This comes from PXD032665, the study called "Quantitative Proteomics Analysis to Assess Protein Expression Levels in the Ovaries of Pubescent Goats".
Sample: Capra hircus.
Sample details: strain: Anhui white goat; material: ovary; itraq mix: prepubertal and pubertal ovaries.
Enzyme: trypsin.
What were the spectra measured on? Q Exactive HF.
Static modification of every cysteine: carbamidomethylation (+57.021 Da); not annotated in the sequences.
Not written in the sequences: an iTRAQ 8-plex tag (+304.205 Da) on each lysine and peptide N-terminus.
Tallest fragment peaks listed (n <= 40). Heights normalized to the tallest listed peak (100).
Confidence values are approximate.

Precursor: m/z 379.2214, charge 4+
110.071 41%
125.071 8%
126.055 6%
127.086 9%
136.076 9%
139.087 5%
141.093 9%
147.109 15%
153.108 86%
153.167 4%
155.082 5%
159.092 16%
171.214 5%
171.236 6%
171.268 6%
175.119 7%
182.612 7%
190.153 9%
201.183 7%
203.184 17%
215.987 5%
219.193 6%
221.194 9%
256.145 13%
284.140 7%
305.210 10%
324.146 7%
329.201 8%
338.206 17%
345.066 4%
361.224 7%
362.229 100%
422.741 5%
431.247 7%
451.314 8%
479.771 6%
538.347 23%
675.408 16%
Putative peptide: GPPPWHSK, near certain, 99%
Mods: only the fixed ones; Formula: C57[13C]14H108N18[15N]2O16; Precursor mass error: -6.4 ppm; Matched intensity: 52%; Backbone bonds with an ion: 6 of 7; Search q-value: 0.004; Protein match: Histidine-rich glycoprotein (HRG, A0A452G2Y4); Protein positions: 438-445; Precursor neutral mass: 1512.856 Da
Matched peaks:
362.23,b1
110.07,Imm-H
538.35,y2
338.21,y3 2+
675.41,y3
159.09,Imm-W
256.15,int PW-CO
305.21,whole tag
329.20,y3-H2O 2+
451.31,y1
284.14,int PW
324.15,int WH
431.25,y4 2+
479.77,y5 2+